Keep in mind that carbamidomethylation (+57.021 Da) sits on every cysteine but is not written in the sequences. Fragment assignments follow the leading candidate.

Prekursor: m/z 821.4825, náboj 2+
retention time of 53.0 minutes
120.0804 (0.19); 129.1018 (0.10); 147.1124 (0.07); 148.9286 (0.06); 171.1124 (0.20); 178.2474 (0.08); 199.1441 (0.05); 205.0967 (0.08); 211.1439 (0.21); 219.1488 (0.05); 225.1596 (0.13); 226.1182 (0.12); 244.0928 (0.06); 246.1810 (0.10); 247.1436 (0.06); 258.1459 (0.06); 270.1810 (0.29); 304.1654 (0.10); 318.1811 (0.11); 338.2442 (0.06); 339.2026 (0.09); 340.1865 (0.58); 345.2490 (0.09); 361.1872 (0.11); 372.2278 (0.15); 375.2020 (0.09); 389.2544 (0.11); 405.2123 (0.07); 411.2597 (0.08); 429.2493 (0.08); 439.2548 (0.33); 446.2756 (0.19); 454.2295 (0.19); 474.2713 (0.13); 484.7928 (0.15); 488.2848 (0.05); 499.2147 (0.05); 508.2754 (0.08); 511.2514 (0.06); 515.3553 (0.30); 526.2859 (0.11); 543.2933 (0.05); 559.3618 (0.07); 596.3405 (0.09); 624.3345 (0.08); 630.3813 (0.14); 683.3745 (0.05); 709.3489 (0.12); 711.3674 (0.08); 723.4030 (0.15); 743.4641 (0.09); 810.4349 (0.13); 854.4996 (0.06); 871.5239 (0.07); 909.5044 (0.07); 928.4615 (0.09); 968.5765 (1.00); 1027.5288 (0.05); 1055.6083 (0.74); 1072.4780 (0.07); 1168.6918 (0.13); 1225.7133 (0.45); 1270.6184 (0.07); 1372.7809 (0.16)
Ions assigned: [(147.1124, "y1 +K"), (246.1810, "y2 +V"), (345.2490, "y3 +V"), (515.3553, "y5 +GL"), (630.3813, "y6 +D"), (743.4641, "y7 +L"), (871.5239, "y8 +Q"), (968.5765, "y9 +P"), (484.7928, "y9(2+)"), (1055.6083, "y10 +S"), (1168.6918, "y11 +L"), (1225.7133, "y12 +G"), (1372.7809, "y13 +F"), (171.1124, "b2 +IG"), (270.1810, "b3 +V"), (474.2713, "b5 +FG"), (129.1018, "y1-H2O"), (854.4996, "y8-NH3"), (446.2756, "a5"), (199.1441, "int. VV"), (205.0967, "int. FG"), (219.1488, "int. VF-CO"), (226.1182, "int. PQ"), (247.1436, "int. VF"), (258.1459, "int. GLS"), (304.1654, "int. GVF"), (318.1811, "int. FGL"), (339.2026, "int. PQL"), (361.1872, "int. GVFG"), (405.2123, "int. FGLS"), (454.2295, "int. PQLD"), (511.2514, "int. PQLDG"), (624.3345, "int. PQLDGL"), (120.0804, "imm(F)")]
Top hit: IGVFGLSPQLDGLVVK, tentative; else IGVFGLSPQIDGLVVK, tentative
These differ only by I and L, which have the same mass.
Neutral mass: 1640.950 Da

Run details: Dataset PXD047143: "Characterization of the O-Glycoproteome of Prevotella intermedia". organism=Prevotella intermedia ATCC 25611 = DSM 20706. Experimental condition: strain: ATCC 25611. Digested with trypsin. Which instrument? Orbitrap Fusion Lumos.